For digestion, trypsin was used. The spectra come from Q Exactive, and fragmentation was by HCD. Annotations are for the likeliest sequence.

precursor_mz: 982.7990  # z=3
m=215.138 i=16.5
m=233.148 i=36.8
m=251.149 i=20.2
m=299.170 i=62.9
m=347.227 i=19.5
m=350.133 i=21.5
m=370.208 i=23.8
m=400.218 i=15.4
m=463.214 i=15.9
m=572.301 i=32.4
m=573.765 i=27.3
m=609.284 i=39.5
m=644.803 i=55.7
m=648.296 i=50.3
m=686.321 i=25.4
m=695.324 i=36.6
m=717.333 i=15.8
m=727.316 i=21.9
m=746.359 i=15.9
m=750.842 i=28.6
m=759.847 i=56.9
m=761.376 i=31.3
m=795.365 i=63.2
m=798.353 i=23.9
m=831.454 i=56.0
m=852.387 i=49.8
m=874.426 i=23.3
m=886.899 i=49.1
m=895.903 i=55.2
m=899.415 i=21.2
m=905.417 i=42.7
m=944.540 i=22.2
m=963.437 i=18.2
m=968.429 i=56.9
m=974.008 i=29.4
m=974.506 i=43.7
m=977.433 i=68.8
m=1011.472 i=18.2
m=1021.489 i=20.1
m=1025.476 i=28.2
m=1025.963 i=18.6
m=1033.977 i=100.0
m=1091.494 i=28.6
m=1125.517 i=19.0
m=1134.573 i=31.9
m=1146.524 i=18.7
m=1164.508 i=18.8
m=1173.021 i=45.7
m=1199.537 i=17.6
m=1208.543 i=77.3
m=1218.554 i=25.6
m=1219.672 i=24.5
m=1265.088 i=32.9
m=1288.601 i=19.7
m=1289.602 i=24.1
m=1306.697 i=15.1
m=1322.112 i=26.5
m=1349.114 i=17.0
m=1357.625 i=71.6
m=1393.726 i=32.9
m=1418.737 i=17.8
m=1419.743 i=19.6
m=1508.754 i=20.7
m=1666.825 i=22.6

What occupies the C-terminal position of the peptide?
T = threonine.

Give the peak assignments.
233.15 y2 +LT, 899.42 y26(3+), 251.15 b2 +HI, 717.33 b6, 1146.52 b11, 573.77 b11(2+), 609.28 b12(2+) +A, 1288.60 b13 +A, 644.80 b13(2+), 695.32 b14(2+) +T, 759.85 b15(2+) +E, 795.37 b16(2+) +A, 852.39 b17(2+) +N, 895.90 b18(2+) +S, 977.43 b19(2+) +Y, 1033.98 b20(2+) +I, 1091.49 b21(2+) +N(deam), 1173.02 b22(2+) +Y, 1208.54 b23(2+) +A, 1265.09 b24(2+) +I, 1322.11 b25(2+) +N, 1357.63 b26(2+) +A, 215.14 y2-H2O, 400.22 y4-H2O, 686.32 b14-H2O(2+), 750.84 b15-H2O(2+), 886.90 b18-H2O(2+), 968.43 b19-H2O(2+), 1164.51 b22-NH3(2+), 1349.11 b26-NH3(2+), 299.17 AIN internal, 350.13 N(deam)YA internal, 370.21 AINA internal, 463.21 IN(deam)YA internal, 1289.60 b13 iso1

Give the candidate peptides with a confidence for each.
HIQSNHGLSGDAATEANSYIN(deam)YAINALT (prob. 0.98)